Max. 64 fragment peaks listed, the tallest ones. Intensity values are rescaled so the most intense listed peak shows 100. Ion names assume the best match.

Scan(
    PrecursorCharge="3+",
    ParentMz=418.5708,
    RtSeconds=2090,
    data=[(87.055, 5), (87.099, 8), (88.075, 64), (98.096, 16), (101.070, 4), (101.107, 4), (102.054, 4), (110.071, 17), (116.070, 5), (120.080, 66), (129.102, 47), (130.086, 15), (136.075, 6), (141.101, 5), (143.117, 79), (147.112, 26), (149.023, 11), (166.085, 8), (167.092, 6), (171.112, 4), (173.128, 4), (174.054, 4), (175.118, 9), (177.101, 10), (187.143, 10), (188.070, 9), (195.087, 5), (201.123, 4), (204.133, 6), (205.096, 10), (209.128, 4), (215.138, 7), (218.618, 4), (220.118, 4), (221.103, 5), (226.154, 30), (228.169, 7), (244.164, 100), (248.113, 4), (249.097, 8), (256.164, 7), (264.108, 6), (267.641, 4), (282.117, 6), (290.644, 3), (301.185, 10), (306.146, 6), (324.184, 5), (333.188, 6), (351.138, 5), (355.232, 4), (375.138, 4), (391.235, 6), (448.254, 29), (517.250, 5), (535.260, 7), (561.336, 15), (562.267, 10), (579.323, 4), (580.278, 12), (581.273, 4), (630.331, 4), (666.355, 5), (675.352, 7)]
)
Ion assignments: 147.112 [y1 +K], 244.164 [y2 +P], 391.235 [y3 +F], 448.254 [y4 +G], 561.336 [y5 +L], 171.112 [b1 +[Carbamidomethyl]-L], 218.618 [b3++ +QH], 580.278 [b5 +GS], 290.644 [b5++], 129.102 [y1-H2O], 130.086 [y1-NH3], 226.154 [y2-H2O], 562.267 [b5-H2O], 675.352 [b6-H2O], 143.117 [a1], 167.092 [int HG-CO], 173.128 [int SI-CO], 177.101 [int GF-CO], 195.087 [int HG], 201.123 [int SI], 205.096 [int GF], 264.108 [int HGS-H2O], 282.117 [int HGS], 101.070 [imm. Q], 101.107 [imm. K], 110.071 [imm. H], 120.080 [imm. F]
Call: [Carbamidomethyl]-LQHGSILGFPK
Confidence: high
Mods: carbamidomethylation on the N-terminus | Explained intensity: 65% | Cleavages seen: 8 of 10 | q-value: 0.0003 | Precursor neutral mass: 1252.691 Da | Order not shown by the fragments: Q2-H3, G4-S5

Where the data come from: Runs compare knockout and wild-type samples across two acquisition batches. The later batch pairs liver and lung samples from individual knockout and wild-type animals; the earlier batch splits samples into H and L groups. Protein digestion was performed with trypsin. How were the ions fragmented? By HCD.